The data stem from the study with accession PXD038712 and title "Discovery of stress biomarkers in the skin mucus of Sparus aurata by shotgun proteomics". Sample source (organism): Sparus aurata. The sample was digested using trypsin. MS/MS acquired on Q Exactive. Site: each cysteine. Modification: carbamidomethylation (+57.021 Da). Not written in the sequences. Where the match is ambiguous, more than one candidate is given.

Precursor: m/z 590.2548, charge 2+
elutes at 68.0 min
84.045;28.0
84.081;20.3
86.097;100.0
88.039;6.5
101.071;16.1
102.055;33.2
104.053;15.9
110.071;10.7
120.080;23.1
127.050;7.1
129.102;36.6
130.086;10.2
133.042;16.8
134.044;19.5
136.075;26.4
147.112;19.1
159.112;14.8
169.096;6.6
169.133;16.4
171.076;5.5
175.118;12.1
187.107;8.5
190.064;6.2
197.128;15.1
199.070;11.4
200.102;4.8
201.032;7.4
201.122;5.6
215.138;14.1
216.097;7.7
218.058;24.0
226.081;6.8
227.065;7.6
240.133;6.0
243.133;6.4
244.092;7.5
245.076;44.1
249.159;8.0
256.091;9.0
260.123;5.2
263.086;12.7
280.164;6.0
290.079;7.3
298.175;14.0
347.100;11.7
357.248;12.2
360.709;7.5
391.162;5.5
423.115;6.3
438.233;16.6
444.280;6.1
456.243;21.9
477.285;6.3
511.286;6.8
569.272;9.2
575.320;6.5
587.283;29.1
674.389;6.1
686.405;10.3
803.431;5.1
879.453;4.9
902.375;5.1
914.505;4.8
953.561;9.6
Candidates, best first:
* PVTSAMIGCED (confident)
Molecular formula: C47H78N12O19S2 | Monoisotopic mass: 1178.4948 Da | Explained intensity: 49% | Backbone bonds with an ion: 7 of 10 | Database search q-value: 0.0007 | Protein: Hemopexin (hpxb, A0A671UBA2) | Location: 425-435 | Taxon: Sparus aurata | Observed mass: 1178.495 Da | Order taken from the database: P1-V2, S4-A5, I7-G8
Ions assigned:
134.04 y1
263.09 y2
423.12 y3
197.13 b2
298.18 b3
456.24 b5
587.28 b6
245.08 y2-H2O
280.16 b3-H2O
438.23 b5-H2O
569.27 b6-H2O
169.13 a2
260.12 internal-TSA
347.10 internal-GCE
391.16 internal-TSAM
84.05 imm. E-H2O
86.10 imm. L/I
88.04 imm. D
102.06 imm. E
104.05 imm. M
133.04 imm. C(cam)